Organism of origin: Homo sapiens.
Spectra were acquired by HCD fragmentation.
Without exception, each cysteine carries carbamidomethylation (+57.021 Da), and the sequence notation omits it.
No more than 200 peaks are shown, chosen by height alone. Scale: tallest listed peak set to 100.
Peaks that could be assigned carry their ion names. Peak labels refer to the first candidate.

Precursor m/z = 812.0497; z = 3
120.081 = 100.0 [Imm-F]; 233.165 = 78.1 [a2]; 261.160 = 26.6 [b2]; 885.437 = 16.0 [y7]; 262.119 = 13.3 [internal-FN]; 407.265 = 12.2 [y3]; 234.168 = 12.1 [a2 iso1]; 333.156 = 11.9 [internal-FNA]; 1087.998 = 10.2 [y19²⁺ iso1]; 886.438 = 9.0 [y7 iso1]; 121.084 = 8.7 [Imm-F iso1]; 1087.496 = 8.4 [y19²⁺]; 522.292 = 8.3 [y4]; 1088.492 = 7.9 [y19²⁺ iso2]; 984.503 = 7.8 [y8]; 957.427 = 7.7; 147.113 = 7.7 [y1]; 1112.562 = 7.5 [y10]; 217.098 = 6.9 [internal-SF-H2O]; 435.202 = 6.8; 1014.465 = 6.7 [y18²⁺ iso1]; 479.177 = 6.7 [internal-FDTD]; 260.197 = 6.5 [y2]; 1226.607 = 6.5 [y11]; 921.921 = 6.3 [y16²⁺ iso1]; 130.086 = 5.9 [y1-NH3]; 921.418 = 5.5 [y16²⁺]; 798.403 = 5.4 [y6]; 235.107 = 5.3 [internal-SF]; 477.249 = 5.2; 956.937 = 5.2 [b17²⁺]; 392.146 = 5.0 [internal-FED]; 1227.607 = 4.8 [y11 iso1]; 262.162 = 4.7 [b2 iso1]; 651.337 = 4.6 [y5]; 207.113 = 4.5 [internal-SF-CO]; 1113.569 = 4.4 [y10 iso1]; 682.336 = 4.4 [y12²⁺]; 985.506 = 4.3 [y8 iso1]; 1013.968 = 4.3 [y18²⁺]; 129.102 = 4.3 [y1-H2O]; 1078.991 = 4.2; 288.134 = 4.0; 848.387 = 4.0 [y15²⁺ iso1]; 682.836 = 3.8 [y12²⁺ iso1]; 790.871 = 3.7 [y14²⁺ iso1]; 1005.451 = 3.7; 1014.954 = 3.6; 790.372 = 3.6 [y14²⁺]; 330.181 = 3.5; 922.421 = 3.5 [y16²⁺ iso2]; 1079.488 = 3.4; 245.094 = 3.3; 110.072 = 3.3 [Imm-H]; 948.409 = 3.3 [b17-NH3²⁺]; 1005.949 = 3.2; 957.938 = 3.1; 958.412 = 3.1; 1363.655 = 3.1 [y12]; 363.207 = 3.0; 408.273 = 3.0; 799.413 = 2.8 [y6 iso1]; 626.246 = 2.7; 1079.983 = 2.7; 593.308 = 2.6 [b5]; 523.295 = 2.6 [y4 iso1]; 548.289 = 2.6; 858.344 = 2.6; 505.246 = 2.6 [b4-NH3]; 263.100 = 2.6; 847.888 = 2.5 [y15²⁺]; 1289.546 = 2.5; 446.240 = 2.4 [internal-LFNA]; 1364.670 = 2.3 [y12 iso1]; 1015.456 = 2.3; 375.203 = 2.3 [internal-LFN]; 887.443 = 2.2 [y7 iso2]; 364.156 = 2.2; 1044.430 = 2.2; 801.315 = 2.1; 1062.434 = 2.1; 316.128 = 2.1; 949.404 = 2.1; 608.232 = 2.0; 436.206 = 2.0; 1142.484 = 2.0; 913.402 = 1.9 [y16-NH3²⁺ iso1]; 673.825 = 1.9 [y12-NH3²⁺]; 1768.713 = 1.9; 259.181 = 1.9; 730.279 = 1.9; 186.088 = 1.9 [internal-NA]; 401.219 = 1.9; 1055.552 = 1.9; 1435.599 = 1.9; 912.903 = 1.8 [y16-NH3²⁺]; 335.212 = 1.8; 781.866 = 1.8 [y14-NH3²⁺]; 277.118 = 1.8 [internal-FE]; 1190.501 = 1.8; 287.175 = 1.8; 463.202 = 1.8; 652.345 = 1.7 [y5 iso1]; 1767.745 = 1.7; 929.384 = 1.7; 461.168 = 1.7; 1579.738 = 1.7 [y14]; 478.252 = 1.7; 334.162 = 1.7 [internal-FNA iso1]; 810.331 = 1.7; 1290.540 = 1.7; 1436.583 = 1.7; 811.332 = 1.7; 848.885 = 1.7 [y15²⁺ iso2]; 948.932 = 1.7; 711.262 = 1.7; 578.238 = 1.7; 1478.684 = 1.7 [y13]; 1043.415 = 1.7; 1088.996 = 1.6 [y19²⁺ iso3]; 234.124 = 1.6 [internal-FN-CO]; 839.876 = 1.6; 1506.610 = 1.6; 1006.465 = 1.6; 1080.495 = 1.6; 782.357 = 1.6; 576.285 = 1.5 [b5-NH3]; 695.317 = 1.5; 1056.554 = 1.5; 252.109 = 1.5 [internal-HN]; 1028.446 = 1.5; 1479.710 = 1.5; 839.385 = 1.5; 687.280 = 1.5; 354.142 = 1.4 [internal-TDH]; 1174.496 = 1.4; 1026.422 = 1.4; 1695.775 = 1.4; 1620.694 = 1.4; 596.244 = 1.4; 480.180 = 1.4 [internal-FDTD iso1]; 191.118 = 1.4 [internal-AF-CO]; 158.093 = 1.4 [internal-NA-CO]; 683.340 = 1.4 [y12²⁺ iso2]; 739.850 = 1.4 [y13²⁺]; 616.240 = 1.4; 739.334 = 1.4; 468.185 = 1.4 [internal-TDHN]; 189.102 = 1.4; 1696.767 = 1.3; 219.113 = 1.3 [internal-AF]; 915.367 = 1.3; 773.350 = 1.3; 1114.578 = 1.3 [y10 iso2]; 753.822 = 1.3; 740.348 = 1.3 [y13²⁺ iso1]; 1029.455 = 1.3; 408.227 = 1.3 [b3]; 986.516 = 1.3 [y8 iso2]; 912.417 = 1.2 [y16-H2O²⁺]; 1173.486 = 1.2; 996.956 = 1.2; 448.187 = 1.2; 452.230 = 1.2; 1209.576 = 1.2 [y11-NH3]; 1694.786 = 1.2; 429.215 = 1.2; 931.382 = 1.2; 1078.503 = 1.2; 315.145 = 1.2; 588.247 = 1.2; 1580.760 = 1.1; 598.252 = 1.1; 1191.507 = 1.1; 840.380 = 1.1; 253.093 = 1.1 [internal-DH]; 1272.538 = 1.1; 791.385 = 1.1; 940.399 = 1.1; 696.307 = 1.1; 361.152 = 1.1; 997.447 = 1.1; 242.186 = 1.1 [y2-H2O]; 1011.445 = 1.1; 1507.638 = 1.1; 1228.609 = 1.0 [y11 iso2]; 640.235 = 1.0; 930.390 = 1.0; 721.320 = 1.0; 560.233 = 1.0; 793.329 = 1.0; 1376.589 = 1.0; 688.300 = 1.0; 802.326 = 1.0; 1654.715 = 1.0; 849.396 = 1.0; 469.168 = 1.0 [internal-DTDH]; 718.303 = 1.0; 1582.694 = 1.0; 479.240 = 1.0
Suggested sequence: FLFNAFDTDHNGAVSFEDFIK
Probability correct: 99%
Modified residues: none | Matched intensity: 73% | Backbone bonds with an ion: 17 of 20 | Protein's organism: Homo sapiens | Measured neutral mass: 2433.127 Da